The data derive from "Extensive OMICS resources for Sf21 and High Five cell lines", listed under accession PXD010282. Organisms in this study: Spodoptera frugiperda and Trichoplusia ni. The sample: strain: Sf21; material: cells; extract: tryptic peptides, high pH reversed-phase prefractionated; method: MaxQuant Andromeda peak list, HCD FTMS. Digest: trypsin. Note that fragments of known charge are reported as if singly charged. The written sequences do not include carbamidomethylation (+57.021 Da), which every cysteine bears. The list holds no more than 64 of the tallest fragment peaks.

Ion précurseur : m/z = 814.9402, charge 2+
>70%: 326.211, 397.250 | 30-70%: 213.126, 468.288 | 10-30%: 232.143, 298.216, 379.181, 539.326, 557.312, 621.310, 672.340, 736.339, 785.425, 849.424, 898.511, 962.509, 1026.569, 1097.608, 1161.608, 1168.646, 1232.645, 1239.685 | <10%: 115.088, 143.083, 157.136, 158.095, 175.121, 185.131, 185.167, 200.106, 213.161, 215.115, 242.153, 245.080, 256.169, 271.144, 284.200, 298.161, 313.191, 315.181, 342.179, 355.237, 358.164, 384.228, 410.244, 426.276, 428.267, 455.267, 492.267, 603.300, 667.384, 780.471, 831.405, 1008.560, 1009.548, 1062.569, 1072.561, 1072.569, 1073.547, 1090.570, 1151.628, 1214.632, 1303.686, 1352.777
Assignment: [Acetyl]-AVLAAAQLLDELM[Oxidation]GR
Posterior probability: 0.99
Mods: acetylation on the N-terminus and oxidation on M13
Theoretical neutral mass: 1627.8603 Da
Intensity explained: 97%
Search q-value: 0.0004
Neutral mass: 1627.866 Da
Stretches of unproven order: A1-V2
What each peak is: 175.121 is y1, 232.143 is y2, 379.181 is y3, 492.267 is y4, 621.310 is y5, 736.339 is y6, 849.424 is y7, 962.509 is y8, 1090.570 is y9, 1161.608 is y10, 1232.645 is y11, 1303.686 is y12, 213.126 is b2, 326.211 is b3, 397.250 is b4, 468.288 is b5, 539.326 is b6, 667.384 is b7, 780.471 is b8, 158.095 is y1-NH3, 215.115 is y2-NH3, 315.181 is y3-CH4SO, 428.267 is y4-CH4SO, 557.312 is y5-CH4SO, 603.300 is y5-H2O, 672.340 is y6-CH4SO, 785.425 is y7-CH4SO, 898.511 is y8-CH4SO, 1026.569 is y9-CH4SO, 1072.561 is y9-H2O, 1073.547 is y9-NH3, 1097.608 is y10-CH4SO, 1168.646 is y11-CH4SO, 1214.632 is y11-H2O, 1239.685 is y12-CH4SO, 1352.777 is y13-CH4SO, 185.131 is a2, 298.216 is a3, 115.088 is int AA-CO, 143.083 is int AA, 185.167 is int VL-CO, 200.106 is int AQ, 213.161 is int VL, 242.153 is int QL, 245.080 is int DE, 256.169 is int LAA, 271.144 is int AAQ, 284.200 is int VLA, 313.191 is int AQL, 342.179 is int AAAQ, 355.237 is int QLL, 358.164 is int LDE, 384.228 is int AAQL, 426.276 is int AQLL